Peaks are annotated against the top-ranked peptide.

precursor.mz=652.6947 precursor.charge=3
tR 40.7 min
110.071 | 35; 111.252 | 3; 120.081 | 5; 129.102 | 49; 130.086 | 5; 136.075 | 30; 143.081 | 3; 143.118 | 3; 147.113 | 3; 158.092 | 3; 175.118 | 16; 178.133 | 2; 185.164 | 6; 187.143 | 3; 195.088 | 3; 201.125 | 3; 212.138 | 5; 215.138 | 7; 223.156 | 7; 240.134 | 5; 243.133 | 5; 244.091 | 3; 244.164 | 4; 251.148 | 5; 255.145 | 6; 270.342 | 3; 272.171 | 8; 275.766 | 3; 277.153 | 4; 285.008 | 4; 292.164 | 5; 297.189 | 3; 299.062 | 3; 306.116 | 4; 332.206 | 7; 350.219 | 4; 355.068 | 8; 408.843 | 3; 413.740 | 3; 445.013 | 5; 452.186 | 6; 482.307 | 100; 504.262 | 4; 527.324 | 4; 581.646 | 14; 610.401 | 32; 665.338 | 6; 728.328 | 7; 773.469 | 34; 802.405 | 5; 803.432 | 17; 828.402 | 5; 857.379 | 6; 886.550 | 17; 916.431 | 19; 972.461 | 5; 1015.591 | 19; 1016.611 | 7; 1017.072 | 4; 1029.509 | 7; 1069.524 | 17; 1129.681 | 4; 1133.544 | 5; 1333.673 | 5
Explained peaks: 175.118: y1, 272.171: y2, 482.307: y4, 610.401: y5, 773.469: y6, 886.550: y7, 1015.591: y8, 803.432: y13 2+, 581.646: y14 3+, 350.219: b3, 1069.524: b9, 158.092: y1-NH3, 255.145: y2-NH3, 297.189: y5-NH3 2+, 332.206: b3-H2O, 185.164: a2, 195.088: int HG, 215.138: int LE-CO, 223.156: int LH-CO, 243.133: int LE, 251.148: int LH, 277.153: int YL, 292.164: int YK, 452.186: int HGEQ, 110.071: immonium H, 136.075: immonium Y
Leading candidate: VLHGEQYLELYKPLPR as its M+1 isotope
Chance of being right: 90%
Theoretical neutral mass: 1954.0676 Da | Bonds covered: 9 of 15 | Protein's organism: Homo sapiens | Residues the ladder does not order: V1-L2, G4-L8, P13-L14

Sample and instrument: The sample was prepared from Homo sapiens. The protein sample was treated with trypsin for digestion. MS2 fragmentation method: HCD.